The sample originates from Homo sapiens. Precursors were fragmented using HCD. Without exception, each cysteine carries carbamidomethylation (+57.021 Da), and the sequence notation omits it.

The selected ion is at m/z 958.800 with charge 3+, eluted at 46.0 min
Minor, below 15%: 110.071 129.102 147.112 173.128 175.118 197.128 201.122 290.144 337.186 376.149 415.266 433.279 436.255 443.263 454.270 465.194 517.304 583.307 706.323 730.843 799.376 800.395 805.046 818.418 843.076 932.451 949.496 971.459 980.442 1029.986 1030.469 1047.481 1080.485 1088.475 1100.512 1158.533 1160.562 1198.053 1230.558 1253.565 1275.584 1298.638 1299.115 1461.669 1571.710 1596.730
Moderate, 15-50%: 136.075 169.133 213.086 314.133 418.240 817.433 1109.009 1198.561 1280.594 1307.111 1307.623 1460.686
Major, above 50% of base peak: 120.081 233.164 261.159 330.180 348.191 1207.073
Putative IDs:
#1 FISLPVGTVENQQGQDIDDNWVKDR via the M+1 peak | probable, 90%
Modified residues: none; Share of listed intensity explained: 79%; Protein: 45 kDa calcium-binding protein (SDF4, Q9BRK5); Organism: Homo sapiens; Residues the ladder does not order: F1-I2, E10-Q13, G14-Q15, N20-W21
Fragment annotation:
y1+ 175.118
y2+ 290.144
y3+ 418.240
y4+ 517.304
y6+ 817.433
y7+ 932.451
y8+ 1047.481
y9+ 1160.562
y10+ 1275.584
y12+ 1460.686
y12++ 730.843
y16++ 980.442
y17++ 1029.986
y18++ 1080.485
y19++ 1109.009
y20++ 1158.533
y21++ 1207.073
y23++ 1307.111
b2+ 261.159
b3+ 348.191
y6-NH3+ 800.395
y8-NH3+ 1030.469
y13-NH3+ 1571.710
y19-NH3++ 1100.512
y21-H2O++ 1198.053
y21-NH3++ 1198.561
y23-NH3++ 1298.638
b3-H2O+ 330.180
b4-H2O+ 443.263
a2+ 233.164
internal-PV-CO 169.133
internal-IS-CO 173.128
internal-PV 197.128
internal-IS 201.122
internal-PVGTVE 583.307
imm(F) 120.081
y23++ M+1 1307.623